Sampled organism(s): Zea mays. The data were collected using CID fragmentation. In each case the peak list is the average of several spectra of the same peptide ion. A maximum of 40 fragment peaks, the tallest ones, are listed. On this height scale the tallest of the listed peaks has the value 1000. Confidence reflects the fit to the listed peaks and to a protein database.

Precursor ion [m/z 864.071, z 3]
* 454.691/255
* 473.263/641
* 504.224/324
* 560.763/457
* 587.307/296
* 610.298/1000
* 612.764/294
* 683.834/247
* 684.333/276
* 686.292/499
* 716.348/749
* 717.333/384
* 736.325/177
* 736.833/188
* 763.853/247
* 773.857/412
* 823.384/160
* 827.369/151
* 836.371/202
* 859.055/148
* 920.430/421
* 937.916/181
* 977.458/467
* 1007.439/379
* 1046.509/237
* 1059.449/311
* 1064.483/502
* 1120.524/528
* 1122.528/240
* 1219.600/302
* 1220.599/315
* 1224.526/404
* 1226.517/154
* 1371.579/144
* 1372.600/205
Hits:
#1 ANHPSGQTDVIVFC(+57.02)SGGFENPGTAK (highly likely)
Formula: C111H168N32O38S
Calculated mass: 2589.1918 Da
Bonds covered: 11 of 24
Peak identities: 454.69 = b9²⁺, 473.26 = y5, 504.22 = b10²⁺, 560.76 = b11²⁺, 587.31 = y6, 610.30 = b12²⁺, 612.76 = y12²⁺, 683.83 = b13²⁺, 684.33 = b13²⁺ iso1, 686.29 = y13²⁺, 716.35 = y7, 763.85 = b14²⁺, 827.37 = b16-NH3²⁺, 920.43 = y9, 937.92 = b18²⁺, 977.46 = y10, 1007.44 = b10, 1059.45 = b20²⁺, 1064.48 = y11, 1120.52 = b11, 1219.60 = b12, 1220.60 = b12 iso1, 1224.53 = y12, 1371.58 = y13, 1372.60 = y13 iso1